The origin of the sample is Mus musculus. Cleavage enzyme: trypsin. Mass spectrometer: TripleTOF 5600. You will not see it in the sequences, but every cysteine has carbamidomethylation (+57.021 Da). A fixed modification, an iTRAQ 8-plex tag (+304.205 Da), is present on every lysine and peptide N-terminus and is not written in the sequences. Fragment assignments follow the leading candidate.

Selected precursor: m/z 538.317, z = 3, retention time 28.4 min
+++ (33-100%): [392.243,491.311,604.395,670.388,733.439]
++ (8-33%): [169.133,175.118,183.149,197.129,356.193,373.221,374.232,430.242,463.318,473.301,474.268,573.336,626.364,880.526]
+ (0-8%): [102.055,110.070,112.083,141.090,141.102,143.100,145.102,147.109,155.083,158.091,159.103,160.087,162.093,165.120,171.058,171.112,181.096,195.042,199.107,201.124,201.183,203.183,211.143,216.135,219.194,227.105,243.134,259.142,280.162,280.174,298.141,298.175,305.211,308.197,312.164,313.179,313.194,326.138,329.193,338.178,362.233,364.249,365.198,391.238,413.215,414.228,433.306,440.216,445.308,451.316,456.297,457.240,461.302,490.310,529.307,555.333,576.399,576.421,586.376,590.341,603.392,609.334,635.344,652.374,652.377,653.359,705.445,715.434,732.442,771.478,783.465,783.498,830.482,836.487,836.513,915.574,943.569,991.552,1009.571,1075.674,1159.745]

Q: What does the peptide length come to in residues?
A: 12 amino acid residues.

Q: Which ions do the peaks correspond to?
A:
* 175.118 = y1
* 373.221 = y3
* 474.268 = y4
* 573.336 = y5
* 670.388 = y6
* 783.465 = y7
* 880.526 = y8
* 1009.571 = y9
* 392.243 = b1
* 491.311 = b2
* 604.395 = b3
* 733.439 = b4
* 830.482 = b5
* 943.569 = b6
* 158.091 = y1-NH3
* 259.142 = y2-NH3
* 356.193 = y3-NH3
* 457.240 = y4-NH3
* 555.333 = y5-H2O
* 652.377 = y6-H2O
* 653.359 = y6-NH3
* 991.552 = y9-H2O
* 473.301 = b2-H2O
* 586.376 = b3-H2O
* 715.434 = b4-H2O
* 364.249 = a1
* 463.318 = a2
* 576.399 = a3
* 705.445 = a4
* 915.574 = a6
* 169.133 = int(PV-CO)
* 171.112 = int(TP-CO)
* 181.096 = int(TP-H2O)
* 183.149 = int(PL-CO)
* 197.129 = int(PV)
* 199.107 = int(TP)
* 201.124 = int(VT)
* 211.143 = int(PL)
* 243.134 = int(IE)
* 298.175 = int(PVT)
* 308.197 = int(PLP)
* 102.055 = immonium E
* 305.211 = whole tag

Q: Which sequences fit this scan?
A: SVIEPLPVTPTR, 90%

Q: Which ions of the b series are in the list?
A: b1, b2, b3, b4, b5 and b6.

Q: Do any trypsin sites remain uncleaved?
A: No missed sites.